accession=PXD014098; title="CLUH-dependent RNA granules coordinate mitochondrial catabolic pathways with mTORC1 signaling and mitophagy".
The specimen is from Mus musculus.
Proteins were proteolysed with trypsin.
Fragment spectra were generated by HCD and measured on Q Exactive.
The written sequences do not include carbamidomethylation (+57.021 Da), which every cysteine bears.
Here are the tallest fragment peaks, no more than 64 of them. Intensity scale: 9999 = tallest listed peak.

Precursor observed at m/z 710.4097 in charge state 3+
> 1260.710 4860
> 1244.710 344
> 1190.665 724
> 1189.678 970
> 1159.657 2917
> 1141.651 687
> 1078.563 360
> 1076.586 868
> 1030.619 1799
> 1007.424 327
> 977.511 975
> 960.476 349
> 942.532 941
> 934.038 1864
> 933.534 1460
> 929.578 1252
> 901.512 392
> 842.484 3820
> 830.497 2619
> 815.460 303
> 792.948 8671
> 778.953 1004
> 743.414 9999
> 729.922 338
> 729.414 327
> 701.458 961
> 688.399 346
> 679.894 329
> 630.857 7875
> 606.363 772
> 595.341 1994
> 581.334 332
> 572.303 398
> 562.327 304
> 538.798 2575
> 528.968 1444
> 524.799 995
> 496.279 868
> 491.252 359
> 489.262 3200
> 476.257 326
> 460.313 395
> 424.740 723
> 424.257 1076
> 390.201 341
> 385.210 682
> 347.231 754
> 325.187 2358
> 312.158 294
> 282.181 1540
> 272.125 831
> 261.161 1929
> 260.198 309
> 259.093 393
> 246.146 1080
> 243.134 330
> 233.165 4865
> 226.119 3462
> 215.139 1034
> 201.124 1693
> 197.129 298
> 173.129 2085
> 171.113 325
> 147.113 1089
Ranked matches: {"HRLLAEQEVLAPQVVLSLGG": 0.90}
PTMs: none | Formula: C95H161N27O28 | Calculated monoisotopic mass: 2128.2004 Da | Mass error: +3.2 ppm | Matched intensity: 65% | Cleavages seen: 9 of 19 | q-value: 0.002 | Termini: one end was not made by the enzyme | Order not fixed by the main ion series: H1-Q7, P12-Q13, L16-S17, L18-G20
Marked peaks:
> 1260.710 4860 "b11"
> 1244.710 344 "none"
> 1190.665 724 "none"
> 1189.678 970 "b10"
> 1159.657 2917 "none"
> 1141.651 687 "none"
> 1078.563 360 "none"
> 1076.586 868 "b9"
> 1030.619 1799 "none"
> 1007.424 327 "none"
> 977.511 975 "b8"
> 960.476 349 "none"
> 942.532 941 "b17^2"
> 934.038 1864 "b17-NH3^2"
> 933.534 1460 "b17-H2O^2"
> 929.578 1252 "none"
> 901.512 392 "none"
> 842.484 3820 "b15^2"
> 830.497 2619 "none"
> 815.460 303 "none"
> 792.948 8671 "b14^2"
> 778.953 1004 "none"
> 743.414 9999 "b13^2"
> 729.922 338 "none"
> 729.414 327 "none"
> 701.458 961 "none"
> 688.399 346 "none"
> 679.894 329 "none"
> 630.857 7875 "b11^2"
> 606.363 772 "none"
> 595.341 1994 "b10^2"
> 581.334 332 "none"
> 572.303 398 "none"
> 562.327 304 "none"
> 538.798 2575 "b9^2"
> 528.968 1444 "none"
> 524.799 995 "none"
> 496.279 868 "none"
> 491.252 359 "none"
> 489.262 3200 "b8^2"
> 476.257 326 "none"
> 460.313 395 "none"
> 424.740 723 "b7^2"
> 424.257 1076 "int(PQVV)"
> 390.201 341 "none"
> 385.210 682 "none"
> 347.231 754 "none"
> 325.187 2358 "int(PQV)"
> 312.158 294 "none"
> 282.181 1540 "int(LAP)"
> 272.125 831 "none"
> 261.161 1929 "none"
> 260.198 309 "none"
> 259.093 393 "none"
> 246.146 1080 "y3"
> 243.134 330 "none"
> 233.165 4865 "none"
> 226.119 3462 "int(PQ)"
> 215.139 1034 "none"
> 201.124 1693 "int(LS)"
> 197.129 298 "none"
> 173.129 2085 "int(LS-CO)"
> 171.113 325 "int(LG)"
> 147.113 1089 "none"